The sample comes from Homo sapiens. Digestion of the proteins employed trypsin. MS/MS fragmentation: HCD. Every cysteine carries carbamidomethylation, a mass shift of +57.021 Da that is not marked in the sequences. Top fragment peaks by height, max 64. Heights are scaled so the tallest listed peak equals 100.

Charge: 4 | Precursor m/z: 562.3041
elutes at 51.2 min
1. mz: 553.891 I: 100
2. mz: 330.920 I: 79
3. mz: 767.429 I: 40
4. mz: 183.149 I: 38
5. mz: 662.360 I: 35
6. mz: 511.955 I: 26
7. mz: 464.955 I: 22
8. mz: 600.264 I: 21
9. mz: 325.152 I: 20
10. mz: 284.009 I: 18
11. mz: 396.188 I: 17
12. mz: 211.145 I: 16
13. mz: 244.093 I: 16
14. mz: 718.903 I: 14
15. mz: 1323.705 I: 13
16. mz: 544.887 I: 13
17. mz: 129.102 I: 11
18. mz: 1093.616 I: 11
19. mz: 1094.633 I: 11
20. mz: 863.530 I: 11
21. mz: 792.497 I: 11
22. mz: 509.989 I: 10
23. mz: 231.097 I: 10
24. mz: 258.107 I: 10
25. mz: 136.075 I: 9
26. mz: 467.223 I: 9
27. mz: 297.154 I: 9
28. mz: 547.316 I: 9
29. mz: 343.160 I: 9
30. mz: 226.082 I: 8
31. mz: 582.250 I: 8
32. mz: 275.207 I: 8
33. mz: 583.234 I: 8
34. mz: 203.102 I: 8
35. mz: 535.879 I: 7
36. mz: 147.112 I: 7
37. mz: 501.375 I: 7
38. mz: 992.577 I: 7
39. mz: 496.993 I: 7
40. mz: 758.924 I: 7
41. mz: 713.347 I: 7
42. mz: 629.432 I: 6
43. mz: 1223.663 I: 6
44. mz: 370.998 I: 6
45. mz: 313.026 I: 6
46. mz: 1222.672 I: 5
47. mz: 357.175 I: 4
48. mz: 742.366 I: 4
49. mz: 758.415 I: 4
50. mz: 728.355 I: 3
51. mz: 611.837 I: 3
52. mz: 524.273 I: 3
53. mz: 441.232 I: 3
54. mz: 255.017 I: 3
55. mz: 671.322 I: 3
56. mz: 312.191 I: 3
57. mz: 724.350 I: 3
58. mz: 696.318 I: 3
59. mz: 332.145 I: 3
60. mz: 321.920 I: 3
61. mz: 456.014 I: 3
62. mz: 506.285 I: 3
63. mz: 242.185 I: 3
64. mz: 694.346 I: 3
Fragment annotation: {"y1-H2O": 129.102, "Y immonium": 136.075, "y1": 147.112, "int IP-CO": 183.149, "int TE-CO": 203.102, "int IP": 211.145, "b2-H2O": 226.082, "int TE": 231.097, "int LK": 242.185, "b2": 244.093, "int AAD": 258.107, "y2": 275.207, "int PIT": 312.191, "b3-H2O": 325.152, "int TET": 332.145, "b3": 343.160, "int VAAD": 357.175, "b4-H2O": 396.188, "int PITE": 441.232, "b5-H2O": 467.223, "y4": 501.375, "y13+++": 511.955, "y9++": 547.316, "b6-H2O": 582.250, "b6-NH3": 583.234, "b6": 600.264, "y10++": 611.837, "y5": 629.432, "y11++": 662.360, "int PITETE": 671.322, "b7-NH3": 696.318, "b7": 713.347, "y12++": 718.903, "y13-H2O++": 758.415, "y13-NH3++": 758.924, "y13++": 767.429, "y6": 792.497, "y7": 863.530, "y8": 992.577, "y9": 1093.616, "y10": 1222.672, "y11": 1323.705}
Match: ENVAADIPITETEAYQLLKK, very strong, 99%
Modified residues: none
Theoretical neutral mass: 2245.1842 Da
Error: +1.4 ppm
Cleavages seen: 15 of 19
Protein's organism: Homo sapiens
Order not fixed by the main ion series: E1-N2, A4-D6